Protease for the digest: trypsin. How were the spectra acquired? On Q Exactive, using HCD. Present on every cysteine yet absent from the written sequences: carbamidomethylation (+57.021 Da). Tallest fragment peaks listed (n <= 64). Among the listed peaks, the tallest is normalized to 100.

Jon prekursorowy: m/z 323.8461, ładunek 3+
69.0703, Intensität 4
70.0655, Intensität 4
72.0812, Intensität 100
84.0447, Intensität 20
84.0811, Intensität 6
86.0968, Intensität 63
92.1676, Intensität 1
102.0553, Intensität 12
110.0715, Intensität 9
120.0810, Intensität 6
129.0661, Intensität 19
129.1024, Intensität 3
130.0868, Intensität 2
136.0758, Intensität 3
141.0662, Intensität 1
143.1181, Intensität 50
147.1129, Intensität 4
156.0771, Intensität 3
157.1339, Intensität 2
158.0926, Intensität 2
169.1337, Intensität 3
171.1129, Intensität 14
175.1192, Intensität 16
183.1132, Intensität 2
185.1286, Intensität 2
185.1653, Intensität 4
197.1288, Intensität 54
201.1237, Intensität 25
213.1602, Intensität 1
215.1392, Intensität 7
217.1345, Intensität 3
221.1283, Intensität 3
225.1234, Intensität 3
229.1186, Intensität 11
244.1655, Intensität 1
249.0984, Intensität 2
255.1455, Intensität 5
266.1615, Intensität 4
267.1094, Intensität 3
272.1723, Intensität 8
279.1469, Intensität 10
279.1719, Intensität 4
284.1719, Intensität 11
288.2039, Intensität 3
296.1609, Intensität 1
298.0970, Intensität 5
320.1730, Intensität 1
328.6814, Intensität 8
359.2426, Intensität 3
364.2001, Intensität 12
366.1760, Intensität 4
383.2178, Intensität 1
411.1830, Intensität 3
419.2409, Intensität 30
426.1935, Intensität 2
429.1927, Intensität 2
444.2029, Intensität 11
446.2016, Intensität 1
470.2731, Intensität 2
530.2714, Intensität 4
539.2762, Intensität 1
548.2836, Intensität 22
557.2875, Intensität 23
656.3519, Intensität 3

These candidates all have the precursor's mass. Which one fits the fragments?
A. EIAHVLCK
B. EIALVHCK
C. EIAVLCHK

Candidate C.

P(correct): 99%
Fragment assignments:
| m/z | ion |
|---|---|
| 72.0812 | immonium V |
| 84.0447 | immonium E-H2O |
| 84.0811 | immonium K-NH3 |
| 86.0968 | immonium L/I |
| 102.0553 | a1 |
| 110.0715 | immonium H |
| 129.1024 | y1-H2O |
| 130.0868 | y1-NH3 |
| 143.1181 | internal-AV-CO |
| 147.1129 | y1 |
| 157.1339 | internal-IA-CO |
| 171.1129 | internal-AV |
| 185.1286 | internal-IA |
| 185.1653 | internal-VL-CO |
| 213.1602 | internal-VL |
| 215.1392 | a2 |
| 225.1234 | b2-H2O |
| 266.1615 | y2-H2O |
| 279.1469 | y4²⁺ |
| 284.1719 | y2 |
| 296.1609 | b3-H2O |
| 298.0970 | internal-CH |
| 328.6814 | y5²⁺ |
| 364.2001 | y6²⁺ |
| 411.1830 | internal-LCH |
| 426.1935 | y3-H2O |
| 444.2029 | y3 |
| 539.2762 | y4-H2O |
| 557.2875 | y4 |
| 656.3519 | y5 |